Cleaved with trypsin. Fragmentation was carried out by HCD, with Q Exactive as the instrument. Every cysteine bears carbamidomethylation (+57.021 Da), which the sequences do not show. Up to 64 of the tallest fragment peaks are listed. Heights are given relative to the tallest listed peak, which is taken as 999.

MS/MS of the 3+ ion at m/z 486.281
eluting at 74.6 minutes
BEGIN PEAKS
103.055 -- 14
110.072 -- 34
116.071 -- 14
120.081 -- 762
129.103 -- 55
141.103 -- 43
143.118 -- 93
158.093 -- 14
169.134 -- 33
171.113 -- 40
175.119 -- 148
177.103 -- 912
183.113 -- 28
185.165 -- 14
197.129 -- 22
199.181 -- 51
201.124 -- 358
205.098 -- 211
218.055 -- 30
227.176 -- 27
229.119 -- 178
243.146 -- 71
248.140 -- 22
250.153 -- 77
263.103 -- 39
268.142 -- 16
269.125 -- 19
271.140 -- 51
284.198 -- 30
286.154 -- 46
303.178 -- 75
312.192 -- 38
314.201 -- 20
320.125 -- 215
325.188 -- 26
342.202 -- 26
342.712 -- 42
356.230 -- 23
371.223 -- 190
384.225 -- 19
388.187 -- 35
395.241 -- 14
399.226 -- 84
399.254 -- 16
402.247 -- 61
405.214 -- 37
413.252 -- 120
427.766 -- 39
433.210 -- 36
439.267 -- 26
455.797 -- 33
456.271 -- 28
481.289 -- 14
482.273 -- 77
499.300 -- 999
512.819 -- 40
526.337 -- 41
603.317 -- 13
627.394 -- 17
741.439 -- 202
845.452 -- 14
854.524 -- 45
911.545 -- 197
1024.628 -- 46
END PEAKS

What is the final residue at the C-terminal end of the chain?
Arginine (R).

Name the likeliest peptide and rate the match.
{"GFDILGIK(+114.04)PVQR": "99%"}

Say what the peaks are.
y_1 175.119, y_2 303.178, y_3 402.247, y_4 499.300, y_4 2+ 250.153, y_5 741.439, y_5 2+ 371.223, y_6 854.524, y_6 2+ 427.766, y_7 911.545, y_7 2+ 456.271, y_8 1024.628, y_8 2+ 512.819, b_2 205.098, b_3 320.125, b_4 433.210, b_6 603.317, y_1-NH3 158.093, y_2-NH3 286.154, y_4-H2O 481.289, y_4-NH3 482.273, a_2 177.103, a_4 405.214, LG-CO internal 143.118, PV-CO internal 169.134, LG internal 171.113, PV internal 197.129, IL-CO internal 199.181, DI-CO internal 201.124, IL internal 227.176, DI internal 229.119, FD internal 263.103, ILG internal 284.198, PVQ internal 325.188, DIL internal 342.202, IK(+114.04) internal 356.230, DILG internal 399.226, GIK(+114.04) internal 413.252, K(+114.04)PV internal 439.267, LGIK(+114.04) internal 526.337, imm. F 120.081

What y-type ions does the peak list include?
y1, y2, y3, y4, y5, y6, y7 and y8.

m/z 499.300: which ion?
mz=499.300; ion=y_4; description=the last 4 residues (PVQR), charge 1+

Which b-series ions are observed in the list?
b2, b3, b4 and b6.